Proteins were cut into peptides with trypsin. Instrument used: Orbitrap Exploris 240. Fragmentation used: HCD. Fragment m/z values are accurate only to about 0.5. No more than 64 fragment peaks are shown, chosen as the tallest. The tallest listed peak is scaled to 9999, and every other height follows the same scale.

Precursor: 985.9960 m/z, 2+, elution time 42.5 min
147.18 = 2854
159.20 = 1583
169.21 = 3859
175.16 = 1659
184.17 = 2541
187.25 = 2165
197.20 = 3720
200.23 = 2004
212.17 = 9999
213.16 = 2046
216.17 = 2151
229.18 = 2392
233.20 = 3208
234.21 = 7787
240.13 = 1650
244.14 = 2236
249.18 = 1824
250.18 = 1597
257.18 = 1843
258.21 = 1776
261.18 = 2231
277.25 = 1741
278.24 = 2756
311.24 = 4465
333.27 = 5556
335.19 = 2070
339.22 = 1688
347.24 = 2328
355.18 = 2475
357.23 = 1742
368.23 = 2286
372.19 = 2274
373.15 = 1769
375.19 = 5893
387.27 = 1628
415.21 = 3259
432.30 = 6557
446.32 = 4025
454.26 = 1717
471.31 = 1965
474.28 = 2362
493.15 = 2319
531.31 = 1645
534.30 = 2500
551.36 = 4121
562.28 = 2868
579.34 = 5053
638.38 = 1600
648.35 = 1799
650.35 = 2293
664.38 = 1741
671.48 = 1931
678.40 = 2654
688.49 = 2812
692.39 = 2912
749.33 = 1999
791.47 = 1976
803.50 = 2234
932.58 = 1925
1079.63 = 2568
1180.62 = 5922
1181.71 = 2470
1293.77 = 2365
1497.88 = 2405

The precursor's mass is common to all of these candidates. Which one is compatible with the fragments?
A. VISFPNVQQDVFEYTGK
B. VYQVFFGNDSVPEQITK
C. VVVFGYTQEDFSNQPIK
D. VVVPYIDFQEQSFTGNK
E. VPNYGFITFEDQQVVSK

E
Matched b and y ions: 2 for A, 1 for B, 3 for C, 4 for D and 18 for E.

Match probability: 99%
Peak assignments:
  234.21 y(2)
  432.30 y(4)
  1180.62 y(10)
  333.27 y(3)
  311.24 b(3)
  446.32 a(4)
  169.21 a(2)
  197.20 b(2)
  147.18 y(1)
  688.49 y(6)
  678.40 b(6)
  1079.63 y(9)
  1181.71 y(10) iso1
  1497.88 y(13)
  1293.77 y(11)
  474.28 b(4)
  650.35 a(6)
  803.50 y(7)
  216.17 y(2)-H2O
  791.47 b(7)
  671.48 y(6)-NH3
  932.58 y(8)
  531.31 b(5)